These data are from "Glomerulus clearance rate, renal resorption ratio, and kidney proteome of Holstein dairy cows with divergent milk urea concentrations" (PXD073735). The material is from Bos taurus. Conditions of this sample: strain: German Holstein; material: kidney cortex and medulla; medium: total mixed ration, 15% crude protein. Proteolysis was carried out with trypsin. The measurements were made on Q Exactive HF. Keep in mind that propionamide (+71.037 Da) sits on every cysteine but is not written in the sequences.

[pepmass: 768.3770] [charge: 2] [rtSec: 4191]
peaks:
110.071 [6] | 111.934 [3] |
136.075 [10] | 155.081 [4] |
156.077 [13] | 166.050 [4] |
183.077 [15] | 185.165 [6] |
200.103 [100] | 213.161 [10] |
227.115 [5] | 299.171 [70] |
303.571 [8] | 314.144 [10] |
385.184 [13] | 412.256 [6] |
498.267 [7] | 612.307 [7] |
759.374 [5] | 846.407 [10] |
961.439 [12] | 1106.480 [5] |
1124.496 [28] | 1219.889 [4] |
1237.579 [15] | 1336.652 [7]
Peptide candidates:
#1 AQVIYDSFNLASAH (prob. 99%)
Mods: none | Formula: C69H102N18O22 | Intensity explained: 94% | Cleavages seen: 12 of 13 | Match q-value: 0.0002 | Protein's organism: Bos taurus | Observed mass: 1534.739 Da | Residues whose order the peaks leave open: A1-Q2
What each peak is: [(156.077, "y1"), (227.115, "y2"), (314.144, "y3"), (385.184, "y4"), (498.267, "y5"), (612.307, "y6"), (759.374, "y7"), (846.407, "y8"), (961.439, "y9"), (1124.496, "y10"), (1237.579, "y11"), (1336.652, "y12"), (200.103, "b2"), (299.171, "b3"), (412.256, "b4"), (1106.480, "y10-H2O"), (183.077, "b2-NH3"), (185.165, "int VI-CO"), (213.161, "int VI"), (110.071, "imm H"), (136.075, "imm Y")]